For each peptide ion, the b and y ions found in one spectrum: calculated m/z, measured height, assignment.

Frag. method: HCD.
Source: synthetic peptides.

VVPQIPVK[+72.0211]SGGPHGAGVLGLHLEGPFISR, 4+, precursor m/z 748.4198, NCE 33
1) 175.12 [19] = y1+
2) 199.14 [7] = b2+
3) 296.20 [4] = b3+
4) 310.18 [9] = y5++
5) 528.29 [19] = y9++
6) 589.34 [10] = b18+++
7) 619.36 [11] = y5+
8) 676.38 [22] = y6+
9) 747.92 [38] = y14++
10) 748.91 [27] = b15++
11) 753.41 [9] = y22+++
12) 786.43 [10] = y23+++
13) 805.42 [34] = y7+
14) 811.95 [13] = y16++
15) 818.78 [100] = y24+++
16) 856.47 [25] = y25+++
17) 880.48 [9] = y17++
18) 918.50 [32] = y8+
19) 986.03 [9] = y20++
20) 1029.55 [27] = y21++
21) 1055.56 [15] = y9+
22) 1129.61 [23] = y22++
23) 1168.65 [85] = y10+
24) 1225.67 [7] = y11+
25) 1227.67 [29] = y24++
26) 1284.21 [6] = y25++

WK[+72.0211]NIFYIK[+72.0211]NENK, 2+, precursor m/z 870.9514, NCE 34
1) 147.11 [23] = y1+
2) 261.16 [40] = y2+
3) 387.20 [99] = b2+
4) 390.20 [10] = y3+
5) 501.25 [85] = b3+
6) 504.24 [74] = y4+
7) 614.33 [10] = b4+
8) 704.36 [96] = y5+
9) 817.44 [53] = y6+
10) 980.50 [72] = y7+
11) 1127.57 [100] = y8+
12) 1240.66 [23] = y9+
13) 1354.70 [78] = y10+
14) 1554.82 [13] = y11+

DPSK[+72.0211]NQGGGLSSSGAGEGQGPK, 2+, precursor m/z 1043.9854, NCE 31
1) 147.11 [4] = y1+
2) 213.09 [18] = b2+
3) 244.17 [11] = y2+
4) 300.12 [9] = b3+
5) 301.19 [16] = y3+
6) 429.25 [22] = y4+
7) 486.27 [34] = y5+
8) 500.24 [56] = b4+
9) 614.28 [100] = b5+
10) 615.31 [41] = y6+
11) 672.33 [48] = y7+
12) 673.32 [30] = y16++
13) 742.34 [26] = b6+
14) 800.39 [30] = y9+
15) 801.36 [35] = b17++
16) 856.38 [3] = b8+
17) 887.42 [45] = y10+
18) 894.43 [6] = y19++
19) 974.45 [37] = y11+
20) 1026.49 [19] = b10+
21) 1061.49 [44] = y12+
22) 1345.63 [19] = y16+
23) 1587.74 [3] = y18+

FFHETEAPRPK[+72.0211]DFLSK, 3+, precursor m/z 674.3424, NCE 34
1) 147.11 [100] = y1+
2) 234.14 [86] = y2+
3) 347.23 [9] = y3+
4) 432.20 [71] = b3+
5) 494.30 [30] = y4+
6) 558.27 [12] = b9++
7) 561.25 [13] = b4+
8) 580.33 [8] = y9++
9) 615.85 [31] = y10++
10) 730.89 [65] = y12++
11) 764.36 [30] = b12++
12) 795.41 [80] = y13++
13) 837.90 [19] = b13++
14) 862.37 [10] = b7+
15) 863.94 [63] = y14++
16) 1062.59 [14] = y8+
17) 1159.65 [11] = y9+
18) 1460.77 [14] = y12+

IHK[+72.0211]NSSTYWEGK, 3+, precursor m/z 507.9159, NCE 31
1) 147.11 [33] = y1+
2) 204.13 [92] = y2+
3) 251.15 [45] = b2+
4) 260.13 [15] = y4++
5) 283.16 [21] = b4++
6) 326.67 [29] = b5++
7) 333.18 [48] = y3+
8) 341.66 [14] = y5++
9) 370.19 [1] = b6++
10) 392.19 [6] = y6++
11) 420.71 [1] = b7++
12) 451.27 [40] = b3+
13) 479.22 [10] = y8++
14) 519.26 [100] = y4+
15) 536.24 [2] = y9++
16) 565.31 [43] = b4+
17) 595.29 [1] = b9++
18) 636.30 [1] = y10++
19) 652.34 [28] = b5+
20) 682.32 [76] = y5+
21) 688.32 [3] = b11++
22) 739.37 [8] = b6+
23) 783.37 [54] = y6+
24) 840.42 [7] = b7+
25) 870.40 [15] = y7+
26) 1003.48 [2] = b8+
27) 1071.47 [1] = y9+
28) 1189.56 [1] = b9+

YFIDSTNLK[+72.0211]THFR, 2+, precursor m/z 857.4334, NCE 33
1) 175.12 [100] = y1+
2) 311.14 [60] = b2+
3) 322.19 [19] = y2+
4) 424.22 [12] = b3+
5) 459.25 [10] = y3+
6) 539.25 [14] = b4+
7) 560.29 [24] = y4+
8) 645.83 [11] = y10++
9) 702.37 [12] = y11++
10) 760.41 [33] = y5+
11) 873.49 [15] = y6+
12) 987.54 [29] = y7+
13) 1088.58 [37] = y8+
14) 1175.62 [41] = y9+
15) 1290.64 [84] = y10+
16) 1403.73 [40] = y11+

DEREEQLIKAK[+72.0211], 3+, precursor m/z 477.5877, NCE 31
1) 110.07 [100] = y1++
2) 219.13 [45] = y1+
3) 245.08 [11] = b2+
4) 265.61 [2] = b4++
5) 266.18 [9] = y4++
6) 290.17 [67] = y2+
7) 330.14 [21] = b5++
8) 394.16 [12] = b6++
9) 401.18 [3] = b3+
10) 418.27 [74] = y3+
11) 450.71 [2] = b7++
12) 530.22 [13] = b4+
13) 531.35 [76] = y4+
14) 593.84 [1] = y9++
15) 644.43 [32] = y5+
16) 658.36 [2] = y10++
17) 659.26 [34] = b5+
18) 772.49 [1] = y6+
19) 787.32 [47] = b6+
20) 900.41 [8] = b7+
21) 1013.49 [1] = b8+

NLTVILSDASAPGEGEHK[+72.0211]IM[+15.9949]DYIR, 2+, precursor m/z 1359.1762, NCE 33
1) 175.12 [30] = y1+
2) 228.13 [6] = b2+
3) 288.20 [78] = y2+
4) 428.25 [100] = b4+
5) 541.33 [21] = b5+
6) 741.45 [19] = b7+
7) 988.95 [11] = y17++
8) 1292.63 [6] = y9+
9) 1976.90 [9] = y17+